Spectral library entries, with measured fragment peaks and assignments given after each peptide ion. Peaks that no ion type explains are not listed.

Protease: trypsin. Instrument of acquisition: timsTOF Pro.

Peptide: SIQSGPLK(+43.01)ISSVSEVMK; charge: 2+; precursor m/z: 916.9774
329.178 301 b3
377.211 169 y3
506.255 160 y4
593.290 459 y5
683.361 184 b7
779.389 266 y7
807.923 217 y15-H2O 2+
816.924 801 y15 2+
854.471 290 b8
866.424 999 y8
908.477 281 precursor-NH3 2+
908.972 484 precursor-NH3 2+ M+1
979.497 190 y9
1133.585 181 y10-NH3
1439.718 219 b14-NH3
Conf.: 90%

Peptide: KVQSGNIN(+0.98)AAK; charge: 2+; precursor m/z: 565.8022
289.183 867 y3
387.158 712 internal-QSGN
404.213 731 y4
517.305 319 y5
557.298 415 precursor-NH3 2+
631.331 287 y6
727.409 591 b7
757.364 356 y8-H2O
775.388 463 y8
842.421 386 b8
886.423 356 y9-NH3
896.434 287 b9-NH3
903.439 951 y9
913.465 683 b9
1002.513 999 y10
Conf.: 98%